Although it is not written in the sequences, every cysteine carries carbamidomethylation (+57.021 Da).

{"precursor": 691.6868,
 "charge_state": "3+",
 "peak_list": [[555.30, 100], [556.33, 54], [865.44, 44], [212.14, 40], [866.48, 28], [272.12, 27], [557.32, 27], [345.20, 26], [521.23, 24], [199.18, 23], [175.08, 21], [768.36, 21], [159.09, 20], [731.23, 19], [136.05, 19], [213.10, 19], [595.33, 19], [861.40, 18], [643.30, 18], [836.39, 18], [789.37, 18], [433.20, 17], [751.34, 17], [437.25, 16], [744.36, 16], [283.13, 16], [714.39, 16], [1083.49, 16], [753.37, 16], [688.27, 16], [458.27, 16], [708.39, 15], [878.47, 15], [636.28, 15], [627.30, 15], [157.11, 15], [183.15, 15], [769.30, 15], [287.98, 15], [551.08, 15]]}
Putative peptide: IIM[Oxidation]QWFDEEPNVPLLGR (prob. 90%)
PTMs: oxidation on M3; Elemental formula: C95H145N23O27S; Error: -0.7 ppm; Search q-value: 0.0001; Species: Trichodesmium erythraeum; Order not shown by the fragments: I1-W5, F6-E9, N11-V12, L15-G16
Marked peaks: y1-H2O = 157.11, imm(W) = 159.09, y1 = 175.08, a2 = 199.18, y3 = 345.20, y8²⁺ = 433.20, y4 = 458.27, y5 = 555.30, y6-H2O = 636.28, b5 = 688.27, y7 = 768.36, y8 = 865.44, y8 iso1 = 866.48

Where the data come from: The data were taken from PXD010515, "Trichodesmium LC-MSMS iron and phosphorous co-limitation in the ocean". Species sampled: Trichodesmium erythraeum IMS101. Sample details: strain: IMS101. Proteolytic enzyme: trypsin. Spectrometer: Orbitrap Fusion. Fragment tolerance: 0.5 m/z.